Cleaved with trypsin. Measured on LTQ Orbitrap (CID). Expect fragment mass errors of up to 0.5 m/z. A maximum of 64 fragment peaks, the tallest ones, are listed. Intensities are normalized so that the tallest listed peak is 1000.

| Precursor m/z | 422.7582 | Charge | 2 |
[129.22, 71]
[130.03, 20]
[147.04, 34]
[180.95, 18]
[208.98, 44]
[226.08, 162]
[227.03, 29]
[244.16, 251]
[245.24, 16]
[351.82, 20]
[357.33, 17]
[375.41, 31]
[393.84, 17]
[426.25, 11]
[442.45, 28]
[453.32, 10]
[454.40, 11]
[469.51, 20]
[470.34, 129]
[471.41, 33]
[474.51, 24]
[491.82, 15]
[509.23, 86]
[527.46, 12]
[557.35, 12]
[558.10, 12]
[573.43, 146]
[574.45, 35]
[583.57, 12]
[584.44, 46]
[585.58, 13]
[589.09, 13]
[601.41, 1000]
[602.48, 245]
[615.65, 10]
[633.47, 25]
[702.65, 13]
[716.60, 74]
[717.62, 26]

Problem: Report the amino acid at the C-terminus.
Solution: It is lysine (K).

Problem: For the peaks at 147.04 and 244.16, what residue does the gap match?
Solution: The gap amounts to 97.12; the matching residue is proline (P) at residue mass 97.05.

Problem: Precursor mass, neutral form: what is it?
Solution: 843.502 Da [(m/z − 1.00728) × 2].

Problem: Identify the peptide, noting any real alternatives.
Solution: KMGGKVPK (fairly high, 95%)

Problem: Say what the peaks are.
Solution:
- y1-H2O, 129.22
- y1, 147.04
- y2-H2O, 226.08
- y2, 244.16
- a6, 573.43
- b6-NH3, 584.44
- b6-NH3 iso1, 585.58
- b6, 601.41
- b6 iso1, 602.48
- y7, 716.60
- y7 iso1, 717.62

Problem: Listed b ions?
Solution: b6.